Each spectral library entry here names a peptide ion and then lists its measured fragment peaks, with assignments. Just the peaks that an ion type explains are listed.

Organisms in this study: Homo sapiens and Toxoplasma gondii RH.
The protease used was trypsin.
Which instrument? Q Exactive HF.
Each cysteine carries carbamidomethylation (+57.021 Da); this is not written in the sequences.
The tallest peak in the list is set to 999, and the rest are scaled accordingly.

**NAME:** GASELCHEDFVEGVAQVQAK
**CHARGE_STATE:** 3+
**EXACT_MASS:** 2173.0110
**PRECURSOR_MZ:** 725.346
m/z       Rel. Int. annotation
120.081   58        imm(F)
129.103   61        y1-H2O+
147.113   38        y1+
201.124   73        y2-NH3+
299.174   61        internal VAQ
328.198   46        y3-H2O+
329.182   70        y3-NH3+
346.210   76        y3+
445.277   145       y4+
529.205   45        internal HEDF
542.163   33        internal CHED
556.309   60        y5-NH3+
573.335   110       y5+
644.375   509       y6+
743.441   59        y7+
755.304   67        b7+
800.467   617       y8+
884.352   168       b8+
906.448   46        y16-H2O++
911.501   140       y9-H2O+
929.510   523       y9+
999.371   828       b9+
1118.451  379       a10+
1128.450  236       b10-H2O+
1146.449  999       b10+
1245.518  480       b11+
1431.607  256       b13+
Posterior probability: 99%

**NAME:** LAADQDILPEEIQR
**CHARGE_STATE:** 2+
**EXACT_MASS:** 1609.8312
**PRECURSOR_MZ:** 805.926
m/z       Rel. Int. annotation
157.134   11        a2+
175.119   22        y1+
185.129   23        b2+
244.093   22        internal DQ
303.177   11        y2+
359.120   27        internal DQD
371.194   19        b4+
416.263   26        y3+
430.157   38        internal ADQD
469.231   15        internal LPEE
472.207   13        internal DQDI
545.306   54        y4+
586.288   13        a6+
596.268   29        b6-H2O+
614.278   65        b6+
674.347   23        y5+
709.358   17        b7-H2O+
727.364   37        b7+
754.375   50        y6-NH3+
771.401   999       y6+
867.467   32        y7-NH3+
884.485   605       y7+
997.572   341       y8+
1112.595  451       y9+
1223.629  144       y10-NH3+
1240.651  182       y10+
1355.687  164       y11+
1426.719  146       y12+
Posterior probability: 99%